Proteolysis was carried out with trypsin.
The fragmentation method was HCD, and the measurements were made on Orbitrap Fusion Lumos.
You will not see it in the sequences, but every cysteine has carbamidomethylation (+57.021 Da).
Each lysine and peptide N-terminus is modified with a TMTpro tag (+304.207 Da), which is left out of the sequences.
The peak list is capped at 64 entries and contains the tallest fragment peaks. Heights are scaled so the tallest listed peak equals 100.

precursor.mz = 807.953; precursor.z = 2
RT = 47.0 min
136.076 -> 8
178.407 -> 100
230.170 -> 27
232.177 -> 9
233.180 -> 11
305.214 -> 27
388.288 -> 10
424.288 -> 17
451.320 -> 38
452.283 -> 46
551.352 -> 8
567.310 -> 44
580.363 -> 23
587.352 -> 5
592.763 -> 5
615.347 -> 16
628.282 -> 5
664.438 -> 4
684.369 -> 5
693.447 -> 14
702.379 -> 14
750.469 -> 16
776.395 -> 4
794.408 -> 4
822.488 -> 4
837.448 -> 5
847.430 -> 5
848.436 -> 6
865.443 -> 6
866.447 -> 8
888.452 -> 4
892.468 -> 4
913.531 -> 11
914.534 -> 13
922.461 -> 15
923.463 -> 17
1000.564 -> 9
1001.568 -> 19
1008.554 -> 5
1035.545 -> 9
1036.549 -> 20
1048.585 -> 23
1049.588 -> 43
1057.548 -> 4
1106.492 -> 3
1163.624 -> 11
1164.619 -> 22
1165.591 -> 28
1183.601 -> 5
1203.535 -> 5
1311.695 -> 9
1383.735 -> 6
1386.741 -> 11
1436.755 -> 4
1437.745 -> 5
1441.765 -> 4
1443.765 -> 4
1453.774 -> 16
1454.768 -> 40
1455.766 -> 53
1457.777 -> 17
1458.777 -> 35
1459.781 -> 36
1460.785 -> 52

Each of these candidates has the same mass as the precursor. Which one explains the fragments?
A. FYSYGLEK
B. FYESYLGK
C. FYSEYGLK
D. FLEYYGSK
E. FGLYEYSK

A. b and y ions that find a matching peak: 13 for A, 5 for B, 7 for C, 3 for D and 3 for E.

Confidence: 0.99
Explained peaks:
136.076  imm. Y
305.214  whole tag
424.288  a1
451.320  y1
452.283  b1
580.363  y2
587.352  a2
615.347  b2
684.369  b3-H2O
693.447  y3
702.379  b3
750.469  y4
837.448  a4
847.430  b4-H2O
865.443  b4
913.531  y5
914.534  y5+i
922.461  b5
923.463  b5+i
1000.564  y6
1035.545  b6
1163.624  y7